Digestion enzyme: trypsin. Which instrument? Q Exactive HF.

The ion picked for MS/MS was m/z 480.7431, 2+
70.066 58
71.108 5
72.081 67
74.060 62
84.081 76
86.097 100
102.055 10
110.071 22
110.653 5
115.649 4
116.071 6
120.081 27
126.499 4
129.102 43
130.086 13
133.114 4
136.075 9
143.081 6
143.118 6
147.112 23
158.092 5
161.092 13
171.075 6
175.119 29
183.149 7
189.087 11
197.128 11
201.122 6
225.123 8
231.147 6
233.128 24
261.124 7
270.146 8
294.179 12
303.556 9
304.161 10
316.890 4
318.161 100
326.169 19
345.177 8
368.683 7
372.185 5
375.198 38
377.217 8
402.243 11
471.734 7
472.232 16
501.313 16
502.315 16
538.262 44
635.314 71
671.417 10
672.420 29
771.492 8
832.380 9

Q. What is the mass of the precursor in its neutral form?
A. With 1.00728 as the proton mass, (m/z − 1.00728) × 2 = 959.472 Da.

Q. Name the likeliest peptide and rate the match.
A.
1. [Gln->pyro-Glu]-QLTPYAER (prob. 99%)

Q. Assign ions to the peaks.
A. 318.161 -> y5(2+), 86.097 -> Imm-L/I, 635.314 -> y5, 74.060 -> Imm-T, 70.066 -> Imm-P, 538.262 -> y4, 375.198 -> y3, 175.119 -> y1, 326.169 -> b3, 472.232 -> precursor-NH3(2+), 197.128 -> a2, 102.055 -> Imm-E, 304.161 -> y2, 136.075 -> Imm-Y, 225.123 -> b2, 261.124 -> y4-NH3(2+), 368.683 -> y6(2+), 471.734 -> precursor-H2O(2+), 158.092 -> y1-NH3